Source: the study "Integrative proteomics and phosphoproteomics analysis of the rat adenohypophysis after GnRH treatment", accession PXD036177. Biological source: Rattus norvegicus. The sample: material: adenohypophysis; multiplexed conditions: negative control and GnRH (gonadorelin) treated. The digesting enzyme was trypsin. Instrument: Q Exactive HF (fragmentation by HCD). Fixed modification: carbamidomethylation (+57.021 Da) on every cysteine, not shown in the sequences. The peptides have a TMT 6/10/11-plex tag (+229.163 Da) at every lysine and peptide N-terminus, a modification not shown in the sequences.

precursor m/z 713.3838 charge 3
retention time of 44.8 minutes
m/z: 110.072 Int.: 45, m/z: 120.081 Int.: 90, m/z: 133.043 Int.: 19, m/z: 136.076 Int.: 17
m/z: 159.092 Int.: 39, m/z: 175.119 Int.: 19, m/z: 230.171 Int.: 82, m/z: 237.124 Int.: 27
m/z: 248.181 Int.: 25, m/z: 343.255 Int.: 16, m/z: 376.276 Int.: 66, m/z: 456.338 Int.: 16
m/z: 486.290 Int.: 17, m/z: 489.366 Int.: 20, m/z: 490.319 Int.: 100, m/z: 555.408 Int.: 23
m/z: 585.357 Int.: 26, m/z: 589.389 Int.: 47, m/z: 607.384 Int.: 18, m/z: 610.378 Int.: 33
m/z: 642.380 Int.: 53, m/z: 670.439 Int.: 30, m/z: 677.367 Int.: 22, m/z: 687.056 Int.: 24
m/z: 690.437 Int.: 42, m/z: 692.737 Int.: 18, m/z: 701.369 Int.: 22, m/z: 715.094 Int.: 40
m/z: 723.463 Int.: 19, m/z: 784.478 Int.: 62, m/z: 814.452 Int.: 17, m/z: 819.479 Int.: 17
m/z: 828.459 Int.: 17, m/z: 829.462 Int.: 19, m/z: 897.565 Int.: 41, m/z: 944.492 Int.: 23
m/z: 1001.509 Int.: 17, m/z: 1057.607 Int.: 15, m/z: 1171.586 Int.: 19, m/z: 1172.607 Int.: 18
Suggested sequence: ILVDNLCDM[+15.9949]ETVNK (99%)
Precursor error: +6.1 ppm
Share of listed intensity explained: 44%
Bond coverage: 11 of 13
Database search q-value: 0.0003
From protein: Protein phosphatase 1 regulatory subunit 12A (Ppp1r12a, Q10728)
Position in protein: 250-263
Organism: Rattus norvegicus
Observed mass: 2137.130 Da
Peak labels:
ion	m/z
y2	490.319
tag ion	230.171
y1	376.276
b5	784.478
y3	589.389
y4	690.437
b6	897.565
b4	670.439
b3	555.408
imm. C(cam)	133.043
y5	819.479
b1	343.255
b2	456.338